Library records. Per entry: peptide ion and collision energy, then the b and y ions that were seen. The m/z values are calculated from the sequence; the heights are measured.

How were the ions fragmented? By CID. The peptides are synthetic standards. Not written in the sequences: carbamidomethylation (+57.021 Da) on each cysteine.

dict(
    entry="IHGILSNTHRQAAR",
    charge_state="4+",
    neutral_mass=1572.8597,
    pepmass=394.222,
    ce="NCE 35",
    peakList=[(126.0788, 2, "b2++"), (175.1190, 87, "y1+"), (201.1225, 62, "y5+++"), (211.1315, 24, "b4++"), (223.1295, 410, "y4++"), (246.8088, 224, "y6+++"), (251.1503, 3467, "b2+"), (267.6736, 49, "b5++"), (280.4913, 427, "y7+++"), (301.1801, 1124, "y5++"), (308.1717, 367, "b3+"), (311.1896, 156, "b6++"), (317.1932, 126, "y3+"), (318.5056, 452, "y8+++"), (325.1786, 18, "b9+++"), (347.5163, 833, "y9+++"), (368.2110, 221, "b7++"), (369.7095, 2343, "y6++"), (377.2123, 353, "b10+++"), (418.7349, 166, "b8++"), (420.2334, 1644, "y7++"), (421.2558, 903, "b4+"), (422.9057, 224, "y11+++"), (441.9128, 10000, "y12+++"), (443.5776, 108, "b12+++"), (445.2518, 184, "y4+"), (467.2566, 127, "b13+++"), (477.2548, 2072, "y8++"), (487.2643, 101, "b9++"), (487.5992, 4709, "y13+++"), (520.7709, 2363, "y9++"), (534.3398, 605, "b5+"), (565.3149, 45, "b10++"), (577.3129, 2484, "y10++"), (601.3528, 6, "y5+"), (621.3719, 150, "b6+"), (633.8549, 52, "y11++"), (662.3657, 110, "y12++"), (700.3813, 10, "b13++"), (735.4148, 111, "b7+"), (836.4625, 37, "b8+")]
)

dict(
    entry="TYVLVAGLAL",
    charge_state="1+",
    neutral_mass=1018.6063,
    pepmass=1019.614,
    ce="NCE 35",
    peakList=[(444.2816, 138, "y5+"), (477.2708, 44, "b4+"), (543.3501, 152, "y6+"), (576.3392, 195, "b5+"), (647.3763, 840, "b6+"), (656.4341, 239, "y7+"), (704.3978, 475, "b7+"), (755.5026, 110, "y8+"), (817.4818, 4736, "b8+"), (888.5189, 10000, "b9+")]
)

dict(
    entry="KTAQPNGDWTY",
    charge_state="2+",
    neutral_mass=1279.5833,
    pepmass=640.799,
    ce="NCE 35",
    peakList=[(182.0812, 426, "y1+"), (230.1499, 199, "b2+"), (283.1288, 2419, "y2+"), (301.1870, 406, "b3+"), (320.6743, 13, "b6++"), (349.1850, 172, "b7++"), (429.2456, 3855, "b4+"), (469.2082, 767, "y3+"), (499.7382, 461, "b9++"), (526.2984, 407, "b5+"), (550.2620, 10000, "b10++"), (584.2351, 341, "y4+"), (697.3628, 262, "b7+"), (755.2995, 345, "y6+"), (812.3897, 1083, "b8+"), (852.3522, 5625, "y7+"), (980.4108, 562, "y8+"), (998.4690, 3735, "b9+"), (1051.4480, 197, "y9+"), (1099.5167, 2698, "b10+"), (1152.4956, 29, "y10+")]
)

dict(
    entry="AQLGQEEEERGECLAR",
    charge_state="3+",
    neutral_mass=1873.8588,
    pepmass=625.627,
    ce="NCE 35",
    peakList=[(175.1190, 1, "y1+"), (180.1237, 3, "y3++"), (200.1030, 1766, "b2+"), (246.1561, 22, "y2+"), (260.1390, 13, "y4++"), (313.1870, 1091, "b3+"), (353.1711, 110, "y6++"), (359.2401, 51, "y3+"), (370.2085, 167, "b4+"), (498.2671, 210, "b5+"), (519.2708, 281, "y4+"), (560.2642, 675, "y9++"), (585.7729, 100, "b10++"), (614.2836, 6392, "b11++"), (627.3097, 4, "b6+"), (648.3134, 66, "y5+"), (678.8049, 214, "b12++"), (689.3068, 1268, "y11++"), (705.3348, 246, "y6+"), (753.3361, 9, "y12++"), (756.3522, 125, "b7+"), (758.8203, 49, "b13++"), (781.8468, 10000, "y13++"), (815.3623, 58, "b14++"), (850.8809, 80, "b15++"), (861.4360, 39, "y7+"), (885.3948, 182, "b8+"), (902.4182, 76, "y15++"), (990.4785, 34, "y8+"), (1014.4374, 41, "b9+"), (1119.5211, 5, "y9+"), (1227.5601, 7, "b11+"), (1248.5637, 1, "y10+")]
)

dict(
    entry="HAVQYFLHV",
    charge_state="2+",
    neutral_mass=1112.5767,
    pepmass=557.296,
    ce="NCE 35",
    peakList=[(209.1033, 2319, "b2+"), (255.1452, 1953, "y2+"), (258.1525, 7, "y4++"), (300.1505, 51, "b5++"), (308.1717, 517, "b3+"), (368.2292, 465, "y3+"), (373.6847, 143, "b6++"), (403.7134, 4, "y6++"), (430.2267, 100, "b7++"), (436.2303, 435, "b4+"), (498.7561, 10000, "b8++"), (515.2977, 520, "y4+"), (599.2936, 629, "b5+"), (678.3610, 748, "y5+"), (746.3621, 932, "b6+"), (806.4196, 1042, "y6+"), (859.4461, 4858, "b7+"), (905.4880, 3396, "y7+"), (976.5251, 1214, "y8+"), (996.5050, 82, "b8+")]
)

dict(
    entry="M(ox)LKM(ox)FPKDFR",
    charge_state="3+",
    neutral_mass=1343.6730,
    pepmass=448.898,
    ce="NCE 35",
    peakList=[(175.1190, 181, "y1+"), (195.1145, 19, "b3++"), (219.1108, 12, "y3++"), (261.1267, 264, "b2+"), (322.1874, 8369, "y2+"), (331.6847, 495, "y5++"), (342.1664, 119, "b5++"), (389.2217, 113, "b3+"), (390.6928, 131, "b6++"), (405.2189, 210, "y6++"), (437.2143, 668, "y3+"), (454.7403, 312, "b7++"), (478.7366, 1035, "y7++"), (512.2537, 10000, "b8++"), (536.2571, 120, "b4+"), (542.7841, 1395, "y8++"), (565.3093, 242, "y4+"), (585.7880, 103, "b9++"), (599.3260, 206, "y9++"), (662.3621, 216, "y5+"), (683.3255, 286, "b5+"), (780.3783, 13, "b6+"), (809.4304, 61, "y6+"), (908.4733, 12, "b7+"), (956.4658, 18, "y7+")]
)

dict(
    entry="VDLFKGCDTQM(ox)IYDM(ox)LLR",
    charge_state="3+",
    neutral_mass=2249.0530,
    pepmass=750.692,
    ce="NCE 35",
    peakList=[(215.1026, 62, "b2+"), (274.6649, 38, "y4++"), (288.2030, 622, "y2+"), (302.1787, 11, "b5++"), (328.1867, 400, "b3+"), (401.2871, 527, "y3+"), (410.7047, 49, "b7++"), (413.7100, 329, "y6++"), (468.2182, 50, "b8++"), (470.2520, 231, "y7++"), (475.2551, 916, "b4+"), (518.7421, 279, "b9++"), (543.7698, 2524, "y8++"), (548.3225, 890, "y4+"), (582.7713, 1285, "b10++"), (603.3501, 733, "b5+"), (607.7990, 1219, "y9++"), (656.2890, 5356, "b11++"), (658.3229, 995, "y10++"), (660.3715, 403, "b6+"), (663.3494, 3838, "y5+"), (712.8311, 4785, "b12++"), (715.8364, 887, "y11++"), (794.3627, 1165, "b13++"), (795.8517, 276, "y12++"), (820.4022, 562, "b7+"), (824.3624, 1510, "y13++"), (826.4128, 10000, "y6+"), (851.8762, 551, "b14++"), (888.4099, 1285, "y14++"), (935.4291, 694, "b8+"), (939.4968, 4026, "y7+"), (961.9441, 1844, "y15++"), (981.9359, 1847, "b16++"), (1036.4768, 1011, "b9+"), (1086.5322, 2299, "y8+"), (1164.5354, 1311, "b10+"), (1214.5908, 153, "y9+"), (1311.5708, 254, "b11+"), (1315.6384, 13, "y10+"), (1424.6549, 163, "b12+"), (1430.6654, 12, "y11+"), (1587.7181, 72, "b13+"), (1590.6960, 9, "y12+")]
)

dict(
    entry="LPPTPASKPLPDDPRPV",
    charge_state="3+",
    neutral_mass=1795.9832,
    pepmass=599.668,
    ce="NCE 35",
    peakList=[(186.1237, 3, "y3++"), (211.1441, 486, "b2+"), (215.1390, 9, "y2+"), (234.6501, 3, "y4++"), (292.1635, 1, "y5++"), (308.1969, 34, "b3+"), (398.2034, 176, "y7++"), (409.2445, 364, "b4+"), (445.2607, 23, "b9++"), (468.2929, 3604, "y4+"), (501.8028, 104, "b10++"), (503.2718, 59, "y9++"), (506.2973, 7, "b5+"), (550.3292, 9, "b11++"), (567.3193, 18, "y10++"), (577.3344, 55, "b6+"), (583.3198, 609, "y5+"), (607.8426, 22, "b12++"), (610.8353, 26, "y11++"), (646.3539, 53, "y12++"), (664.3665, 22, "b7+"), (665.3561, 3220, "b13++"), (694.8802, 2228, "y13++"), (698.3468, 10, "y6+"), (713.8824, 5, "b14++"), (745.4041, 292, "y14++"), (791.9330, 14, "b15++"), (792.4614, 86, "b8+"), (793.9305, 10000, "y15++"), (842.4568, 115, "y16++"), (889.5142, 11, "b9+"), (908.4836, 11, "y8+"), (1002.5983, 100, "b10+"), (1005.5364, 147, "y9+"), (1133.6313, 9, "y10+"), (1214.6780, 1, "b12+"), (1388.7533, 2, "y13+")]
)